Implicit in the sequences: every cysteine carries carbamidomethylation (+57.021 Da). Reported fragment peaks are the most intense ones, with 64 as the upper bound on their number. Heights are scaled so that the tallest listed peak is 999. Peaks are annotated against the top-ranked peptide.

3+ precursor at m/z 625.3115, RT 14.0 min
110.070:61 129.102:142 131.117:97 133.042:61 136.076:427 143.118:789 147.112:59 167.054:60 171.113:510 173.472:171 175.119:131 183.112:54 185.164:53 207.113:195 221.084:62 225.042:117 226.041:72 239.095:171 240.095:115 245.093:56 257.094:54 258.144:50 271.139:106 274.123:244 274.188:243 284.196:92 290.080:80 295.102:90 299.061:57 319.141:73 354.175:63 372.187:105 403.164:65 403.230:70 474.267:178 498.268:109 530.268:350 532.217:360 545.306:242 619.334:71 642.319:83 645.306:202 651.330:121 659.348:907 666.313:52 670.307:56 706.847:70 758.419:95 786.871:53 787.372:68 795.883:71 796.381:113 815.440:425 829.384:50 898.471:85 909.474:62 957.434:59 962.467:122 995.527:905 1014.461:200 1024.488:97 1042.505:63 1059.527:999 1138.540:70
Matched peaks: y(1) at 175.119; y(2) at 274.188; y(3) at 403.230; y(4) at 474.267; y(5) at 545.306; y(6) at 659.348; y(7) at 758.419; y(8) at 815.440; y(9) at 962.467; y(10) at 1059.527; y(10)^2 at 530.268; y(11)^2 at 651.330; y(13)^2 at 795.883; b(2) at 171.113; b(3) at 284.196; y(6)-NH3 at 642.319; y(9)-CH4SO at 898.471; y(10)-CH4SO at 995.527; y(10)-NH3 at 1042.505; y(10)-CH4SO^2 at 498.268; y(11)-CH4SO^2 at 619.334; y(12)-H2O^2 at 706.847; y(13)-H2O^2 at 786.871; y(13)-NH3^2 at 787.372; a(2) at 143.118; internal PM[+15.9949] at 245.093; internal GVN at 271.139; internal LC at 274.123; internal CE at 290.080; internal EK[+114.0429]-H2O at 354.175; internal EK[+114.0429] at 372.187; internal LCE at 403.164; internal CEK[+114.0429] at 532.217; internal LCEK[+114.0429] at 645.306; imm. C(cam) at 133.042; y(13)^2 isotope at 796.381
Peptide call: AVLCEK[+114.0429]PM[+15.9949]GVNAAEVR
Estimated confidence: very high, 99%
Elemental formula: C77H132N24O26S2
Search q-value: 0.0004
Protein: Trans-1,2-dihydrobenzene-1,2-diol dehydrogenase (Dhdh, Q9DBB8)
Protein positions: 92-107
Taxon: Mus musculus
Measured neutral mass: 1872.913 Da
Residues whose order the peaks leave open: A1-V2, C4-E5

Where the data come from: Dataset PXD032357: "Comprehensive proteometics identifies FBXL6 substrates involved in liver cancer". Sample organism: Mus musculus. Experimental condition: material: liver tissue; health: normal tissue. Enzymatic digestion was performed using trypsin. The fragmentation method was HCD, and the measurements were made on Orbitrap Fusion.